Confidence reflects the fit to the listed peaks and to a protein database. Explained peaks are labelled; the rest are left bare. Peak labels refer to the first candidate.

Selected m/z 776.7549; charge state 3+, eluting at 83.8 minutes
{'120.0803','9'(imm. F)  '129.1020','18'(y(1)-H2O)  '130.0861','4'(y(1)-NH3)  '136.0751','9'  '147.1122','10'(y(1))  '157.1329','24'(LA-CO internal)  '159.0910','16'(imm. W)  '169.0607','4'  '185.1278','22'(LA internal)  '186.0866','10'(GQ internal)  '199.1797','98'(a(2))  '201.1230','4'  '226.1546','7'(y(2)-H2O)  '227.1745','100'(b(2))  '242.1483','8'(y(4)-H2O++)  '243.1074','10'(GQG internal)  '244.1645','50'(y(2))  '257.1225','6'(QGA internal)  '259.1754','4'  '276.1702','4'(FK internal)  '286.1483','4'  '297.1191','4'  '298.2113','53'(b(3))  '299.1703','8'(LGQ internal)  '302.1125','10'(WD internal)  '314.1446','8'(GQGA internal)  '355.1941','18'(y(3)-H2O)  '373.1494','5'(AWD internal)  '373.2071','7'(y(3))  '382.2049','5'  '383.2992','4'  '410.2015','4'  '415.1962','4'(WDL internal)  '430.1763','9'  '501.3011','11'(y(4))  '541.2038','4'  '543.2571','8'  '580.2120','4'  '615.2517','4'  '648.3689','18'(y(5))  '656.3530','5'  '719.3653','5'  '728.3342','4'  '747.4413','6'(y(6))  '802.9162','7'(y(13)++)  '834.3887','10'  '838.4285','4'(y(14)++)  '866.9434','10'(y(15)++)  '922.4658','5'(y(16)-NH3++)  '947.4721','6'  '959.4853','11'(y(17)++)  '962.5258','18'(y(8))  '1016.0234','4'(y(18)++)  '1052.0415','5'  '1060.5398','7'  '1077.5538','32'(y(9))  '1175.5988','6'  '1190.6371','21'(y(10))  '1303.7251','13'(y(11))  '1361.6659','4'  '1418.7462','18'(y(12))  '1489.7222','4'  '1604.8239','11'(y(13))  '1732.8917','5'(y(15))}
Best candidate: LLALGQGAWDLIDSQVFKEPK
Confidence in the match: high
Mods: none
Formula: C108H170N26O31
Theoretical neutral mass: 2327.2525 Da
Precursor error: -4.1 ppm
Backbone bonds with an ion: 17 of 20
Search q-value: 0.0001
Source protein: Negative elongation factor B (Nelfb, Q8C4Y3)
Position in protein: 344-364
Protein's organism: Mus musculus
Measured neutral mass: 2327.243 Da

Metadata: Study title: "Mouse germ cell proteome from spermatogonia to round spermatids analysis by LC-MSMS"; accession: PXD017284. This sample is of Mus musculus origin. Conditions of this sample: material: male germ cells; fraction: fraction 5. Proteolytic enzyme: trypsin. Fragmentation was carried out by HCD, with Q Exactive HF as the instrument.